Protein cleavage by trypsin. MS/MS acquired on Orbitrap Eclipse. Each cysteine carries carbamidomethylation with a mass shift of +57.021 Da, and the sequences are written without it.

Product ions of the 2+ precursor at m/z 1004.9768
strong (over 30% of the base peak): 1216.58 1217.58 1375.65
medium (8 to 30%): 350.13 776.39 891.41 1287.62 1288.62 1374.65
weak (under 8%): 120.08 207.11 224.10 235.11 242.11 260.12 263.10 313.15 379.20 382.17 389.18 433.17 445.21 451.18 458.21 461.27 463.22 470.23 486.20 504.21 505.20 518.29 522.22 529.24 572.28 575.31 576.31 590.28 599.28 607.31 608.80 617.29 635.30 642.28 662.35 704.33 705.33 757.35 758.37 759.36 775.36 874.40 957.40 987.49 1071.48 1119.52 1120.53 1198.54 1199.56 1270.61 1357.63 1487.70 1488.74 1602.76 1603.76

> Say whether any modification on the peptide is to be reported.
The answer is no.

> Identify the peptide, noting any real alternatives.
ATSFDLSAPDLDNSGGGGSIK, confident

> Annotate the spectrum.
120.08 = immonium F, 207.11 = int. SF-CO, 235.11 = int. SF, 242.11 = b3-H2O+, 260.12 = b3+, 263.10 = int. FD, 350.13 = int. SFD, 389.18 = b4-H2O+, 451.18 = int. TSFD, 461.27 = y5+, 463.22 = int. SFDL, 504.21 = b5-H2O+, 518.29 = y6+, 522.22 = b5+, 575.31 = y7+, 607.31 = a6+, 608.80 = y13++, 617.29 = b6-H2O+, 635.30 = b6+, 662.35 = y8+, 704.33 = b7-H2O+, 759.36 = y9-NH3+, 775.36 = b8-H2O+, 776.39 = y9+, 874.40 = y10-NH3+, 891.41 = y10+, 1119.52 = y12+, 1120.53 = y12+ M+1, 1199.56 = y13-NH3+, 1216.58 = y13+, 1217.58 = y13+ M+1, 1287.62 = y14+, 1288.62 = y14+ M+1, 1357.63 = y15-NH3+, 1374.65 = y15+, 1602.76 = y17+

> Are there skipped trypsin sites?
No site was missed.

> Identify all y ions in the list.
y5, y6, y7, y8, y9, y10, y12, y13, y14, y15 and y17.

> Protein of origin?
Protein FATTY ACID EXPORT 2, chloroplastic (KIW84_040727, A0A9D5AQ56, Pisum sativum), residues 61 to 81 (shared; other genes: 1).